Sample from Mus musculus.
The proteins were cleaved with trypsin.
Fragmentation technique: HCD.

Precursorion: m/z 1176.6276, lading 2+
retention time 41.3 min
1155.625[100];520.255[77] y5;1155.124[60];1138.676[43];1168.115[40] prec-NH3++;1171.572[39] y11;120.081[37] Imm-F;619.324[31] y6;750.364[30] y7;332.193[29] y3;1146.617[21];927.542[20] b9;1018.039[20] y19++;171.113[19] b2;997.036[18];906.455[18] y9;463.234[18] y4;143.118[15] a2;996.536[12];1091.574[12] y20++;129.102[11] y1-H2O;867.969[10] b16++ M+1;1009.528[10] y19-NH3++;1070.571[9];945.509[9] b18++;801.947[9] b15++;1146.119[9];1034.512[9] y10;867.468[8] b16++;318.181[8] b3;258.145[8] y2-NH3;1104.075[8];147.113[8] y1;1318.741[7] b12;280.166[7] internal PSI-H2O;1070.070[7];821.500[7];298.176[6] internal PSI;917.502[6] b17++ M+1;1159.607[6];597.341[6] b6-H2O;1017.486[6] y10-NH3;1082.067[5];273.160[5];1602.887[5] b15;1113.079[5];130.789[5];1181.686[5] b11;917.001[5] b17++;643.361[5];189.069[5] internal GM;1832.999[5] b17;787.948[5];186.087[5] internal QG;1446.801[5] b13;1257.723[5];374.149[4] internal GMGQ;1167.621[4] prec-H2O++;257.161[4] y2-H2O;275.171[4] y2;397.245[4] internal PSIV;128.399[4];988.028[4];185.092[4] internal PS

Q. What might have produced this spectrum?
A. AVFPSIVGRPR[Deamidated]HQGVMVGMGQK, 90%